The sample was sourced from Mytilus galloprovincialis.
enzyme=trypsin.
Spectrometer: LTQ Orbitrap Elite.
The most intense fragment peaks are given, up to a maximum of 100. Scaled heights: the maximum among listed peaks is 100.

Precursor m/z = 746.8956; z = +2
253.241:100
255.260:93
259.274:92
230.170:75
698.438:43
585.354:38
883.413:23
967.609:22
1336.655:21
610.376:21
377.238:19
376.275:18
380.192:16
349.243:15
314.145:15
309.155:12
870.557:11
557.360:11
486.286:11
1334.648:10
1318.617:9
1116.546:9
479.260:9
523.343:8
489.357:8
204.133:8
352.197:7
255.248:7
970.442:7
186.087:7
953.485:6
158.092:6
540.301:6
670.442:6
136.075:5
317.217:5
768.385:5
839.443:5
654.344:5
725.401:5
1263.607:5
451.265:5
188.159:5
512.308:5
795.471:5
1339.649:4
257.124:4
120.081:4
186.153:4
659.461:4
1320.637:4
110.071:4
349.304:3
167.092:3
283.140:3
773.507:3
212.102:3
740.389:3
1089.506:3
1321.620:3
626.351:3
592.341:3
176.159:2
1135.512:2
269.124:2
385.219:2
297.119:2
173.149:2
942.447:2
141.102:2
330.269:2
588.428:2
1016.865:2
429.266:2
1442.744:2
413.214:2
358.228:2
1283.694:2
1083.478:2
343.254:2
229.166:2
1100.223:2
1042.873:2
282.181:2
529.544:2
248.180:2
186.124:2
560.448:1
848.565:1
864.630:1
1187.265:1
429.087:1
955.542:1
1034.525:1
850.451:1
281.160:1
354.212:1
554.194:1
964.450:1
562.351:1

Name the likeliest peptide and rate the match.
{"[+229.1629]-FYNNDSFK[+229.1629]": "high"}

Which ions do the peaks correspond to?
m/z 230.170: cleaved tag
m/z 883.413: b5
m/z 610.376: y3
m/z 377.238: b1
m/z 376.275: y1
m/z 349.243: a1
m/z 1116.546: y7
m/z 523.343: y2
m/z 970.442: b6
m/z 953.485: y6
m/z 540.301: b2
m/z 136.075: imm. Y
m/z 768.385: b4
m/z 839.443: y5
m/z 654.344: b3
m/z 725.401: y4
m/z 512.308: a2
m/z 120.081: imm. F
m/z 740.389: a4
m/z 626.351: a3
m/z 942.447: a6

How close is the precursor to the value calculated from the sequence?
By calculation the m/z is 746.8955, which means an error of +0.2 ppm.